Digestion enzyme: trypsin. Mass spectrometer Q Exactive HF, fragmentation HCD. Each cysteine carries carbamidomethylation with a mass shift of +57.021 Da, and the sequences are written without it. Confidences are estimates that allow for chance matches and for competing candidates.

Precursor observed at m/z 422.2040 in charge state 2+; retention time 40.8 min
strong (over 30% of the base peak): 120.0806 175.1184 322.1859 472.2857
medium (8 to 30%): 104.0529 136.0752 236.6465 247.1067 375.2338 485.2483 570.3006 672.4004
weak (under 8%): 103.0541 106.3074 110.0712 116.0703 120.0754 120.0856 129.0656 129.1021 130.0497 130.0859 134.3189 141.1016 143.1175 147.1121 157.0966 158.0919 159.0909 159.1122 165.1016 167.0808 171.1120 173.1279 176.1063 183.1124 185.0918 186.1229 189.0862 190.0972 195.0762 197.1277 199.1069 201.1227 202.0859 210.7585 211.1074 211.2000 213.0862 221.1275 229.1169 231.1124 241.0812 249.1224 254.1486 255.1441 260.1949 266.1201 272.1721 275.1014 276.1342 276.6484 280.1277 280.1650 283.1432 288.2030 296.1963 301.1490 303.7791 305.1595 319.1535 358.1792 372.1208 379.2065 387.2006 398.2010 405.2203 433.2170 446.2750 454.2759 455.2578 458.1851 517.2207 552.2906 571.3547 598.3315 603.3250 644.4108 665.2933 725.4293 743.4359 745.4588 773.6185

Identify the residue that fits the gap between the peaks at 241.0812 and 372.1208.
The gap is 131.0396, which matches methionine (M), residue mass 131.0405.

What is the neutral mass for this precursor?
Neutral mass: 842.393 Da; formula: (m/z − 1.00728) × 2.

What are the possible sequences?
{"[Gln->pyro-Glu]-QEMPSIR": 0.98}

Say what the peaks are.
{"104.0529": "imm(M)", "158.0919": "y1-NH3+", "175.1184": "y1+", "213.0862": "a2+", "236.6465": "y4++", "241.0812": "b2+", "288.2030": "y2+", "372.1208": "b3+", "375.2338": "y3+", "454.2759": "y4-H2O+", "455.2578": "y4-NH3+", "472.2857": "y4+", "603.3250": "y5+"}

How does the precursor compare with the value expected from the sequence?
Using the theoretical m/z of 422.2051, one obtains an error of -2.6 ppm.

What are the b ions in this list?
b2 and b3.

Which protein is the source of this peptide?
Mucin-5AC-like (LOC116293413, A0A6P8HLS4, Actinia tenebrosa), residues 634 to 640.